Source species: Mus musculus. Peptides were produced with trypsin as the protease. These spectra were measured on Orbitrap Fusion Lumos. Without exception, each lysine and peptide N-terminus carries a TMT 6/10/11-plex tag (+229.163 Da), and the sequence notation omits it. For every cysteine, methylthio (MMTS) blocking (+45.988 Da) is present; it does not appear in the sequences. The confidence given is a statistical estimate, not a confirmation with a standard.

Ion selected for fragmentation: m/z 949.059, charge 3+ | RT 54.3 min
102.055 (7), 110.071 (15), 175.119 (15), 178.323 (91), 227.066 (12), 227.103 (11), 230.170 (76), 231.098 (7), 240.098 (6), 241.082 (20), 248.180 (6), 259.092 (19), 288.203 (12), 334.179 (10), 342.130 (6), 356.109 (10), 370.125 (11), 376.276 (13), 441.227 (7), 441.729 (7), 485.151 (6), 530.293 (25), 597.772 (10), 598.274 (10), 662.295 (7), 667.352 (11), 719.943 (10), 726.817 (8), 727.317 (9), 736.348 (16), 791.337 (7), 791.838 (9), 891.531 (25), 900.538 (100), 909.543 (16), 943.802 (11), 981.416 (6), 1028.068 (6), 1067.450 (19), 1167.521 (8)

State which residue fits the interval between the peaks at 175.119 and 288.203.
Here the gap is 113.084, a match for leucine or isoleucine (L/I) with its residue mass of 113.084.

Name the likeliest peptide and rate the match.
YHHVDS[Phospho]EDEEEVSEDGCLEIR (0.99)

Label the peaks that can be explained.
102.055 is immonium E; 110.071 is immonium H; 175.119 is y1; 230.170 is intact tag; 288.203 is y2; 334.179 is b3^2; 441.227 is b5^2; 441.729 is b5^2 M+1; 530.293 is b2; 597.772 is b8-H3PO4^2; 598.274 is b8-H3PO4^2 M+1; 662.295 is y5-NH3; 667.352 is b3; 726.817 is b10-H3PO4^2; 727.317 is b10-H3PO4^2 M+1; 736.348 is y6; 791.337 is b11-H3PO4^2; 791.838 is b11-H3PO4^2 M+1; 1067.450 is y9

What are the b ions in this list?
b2, b3 and b5.

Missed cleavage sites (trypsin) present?
Zero missed sites.

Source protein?
Microtubule-associated serine/threonine-protein kinase 2 (Mast2, Q60592), residues 761 to 781.